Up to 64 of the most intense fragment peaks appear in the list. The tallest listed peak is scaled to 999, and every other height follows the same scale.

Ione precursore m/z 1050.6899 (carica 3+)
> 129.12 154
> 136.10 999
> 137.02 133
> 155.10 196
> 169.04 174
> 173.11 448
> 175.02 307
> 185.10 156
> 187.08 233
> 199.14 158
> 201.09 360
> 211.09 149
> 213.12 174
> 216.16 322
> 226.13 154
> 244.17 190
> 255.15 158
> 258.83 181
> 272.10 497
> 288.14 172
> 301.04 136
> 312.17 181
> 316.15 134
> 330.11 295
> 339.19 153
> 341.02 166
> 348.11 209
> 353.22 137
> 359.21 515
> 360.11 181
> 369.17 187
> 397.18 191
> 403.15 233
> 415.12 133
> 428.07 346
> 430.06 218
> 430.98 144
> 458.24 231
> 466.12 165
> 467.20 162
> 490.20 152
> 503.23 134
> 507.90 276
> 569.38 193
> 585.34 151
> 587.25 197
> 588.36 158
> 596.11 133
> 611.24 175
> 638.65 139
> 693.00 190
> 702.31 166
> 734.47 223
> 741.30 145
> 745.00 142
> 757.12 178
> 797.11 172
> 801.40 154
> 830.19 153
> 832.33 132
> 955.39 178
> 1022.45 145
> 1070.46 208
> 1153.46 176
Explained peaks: none
Peptide call: unassigned

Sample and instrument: The sample was obtained from Mus musculus. The mass spectrometer was Orbitrap Fusion Lumos. Expect fragment mass errors of up to 0.5 m/z.